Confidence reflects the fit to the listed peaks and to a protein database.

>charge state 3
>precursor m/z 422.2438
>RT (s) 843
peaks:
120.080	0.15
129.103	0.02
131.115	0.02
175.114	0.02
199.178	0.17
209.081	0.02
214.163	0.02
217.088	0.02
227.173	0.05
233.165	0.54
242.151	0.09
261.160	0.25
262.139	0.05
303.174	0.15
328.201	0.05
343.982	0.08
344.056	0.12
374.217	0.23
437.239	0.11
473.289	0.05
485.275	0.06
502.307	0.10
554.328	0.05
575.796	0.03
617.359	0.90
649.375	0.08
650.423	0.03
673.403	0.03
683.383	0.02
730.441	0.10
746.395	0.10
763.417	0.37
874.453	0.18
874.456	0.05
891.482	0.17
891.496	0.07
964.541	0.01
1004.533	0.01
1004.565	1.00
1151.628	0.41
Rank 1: LFLQNFKAGAR
Probability: 99%
Molecular formula: C59H93N17O14
Calculated mass: 1263.7088 Da
Cleavages seen: 8 of 10
Protein match: Parvalbumin (LOC127356073, A0A8C4DZQ1)
Species: Dicentrarchus labrax
Observed mass: 1263.710 Da
Fragment annotation:
m/z 303.17: y3
m/z 374.22: y4
m/z 649.38: y6
m/z 891.48: y8
m/z 1004.57: y9
m/z 1151.63: y10
m/z 261.16: b2
m/z 502.31: b4
m/z 763.42: b6
m/z 891.50: b7
m/z 874.45: y8-17
m/z 485.28: b4-17
m/z 746.40: b6-17
m/z 233.17: a2
m/z 242.15: internal LQ
m/z 328.20: internal KAGA
m/z 120.08: immonium F

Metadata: Derived from Dicentrarchus labrax. Recorded for this sample: run type: pooled QC. The enzyme used for digestion was trypsin. Acquisition was done on TripleTOF 5600.